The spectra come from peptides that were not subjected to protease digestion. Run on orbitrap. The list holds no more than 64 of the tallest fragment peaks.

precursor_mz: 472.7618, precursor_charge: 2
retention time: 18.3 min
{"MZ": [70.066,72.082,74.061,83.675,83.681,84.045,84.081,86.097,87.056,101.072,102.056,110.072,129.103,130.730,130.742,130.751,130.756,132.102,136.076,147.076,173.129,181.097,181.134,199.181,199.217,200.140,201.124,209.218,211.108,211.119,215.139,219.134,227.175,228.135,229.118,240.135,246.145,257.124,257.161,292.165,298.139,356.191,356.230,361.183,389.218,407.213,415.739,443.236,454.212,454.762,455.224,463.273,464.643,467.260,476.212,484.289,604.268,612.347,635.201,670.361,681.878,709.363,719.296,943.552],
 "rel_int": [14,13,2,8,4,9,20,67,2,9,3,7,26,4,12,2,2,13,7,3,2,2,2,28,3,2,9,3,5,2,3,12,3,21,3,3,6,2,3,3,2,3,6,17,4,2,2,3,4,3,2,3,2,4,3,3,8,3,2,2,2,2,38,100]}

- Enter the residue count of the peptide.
  8 amino acid residues.

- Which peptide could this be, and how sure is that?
  KQVQQNSL
Probability correct: 99%
Also possible: n/a

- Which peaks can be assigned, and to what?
  72.082: V immonium
84.045: Q-17 immonium
84.081: K-17 immonium
86.097: L/I immonium
87.056: N immonium
101.072: Q immonium
132.102: y1
201.124: y2-18
219.134: y2
240.135: b2-17
257.161: b2
356.191: QVQ internal
356.230: b3
407.213: b7^2
467.260: b4-17
484.289: b4
612.347: b5
709.363: b6-17

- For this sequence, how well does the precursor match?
  The deviation from the calculated m/z of 472.7616 is +0.4 ppm.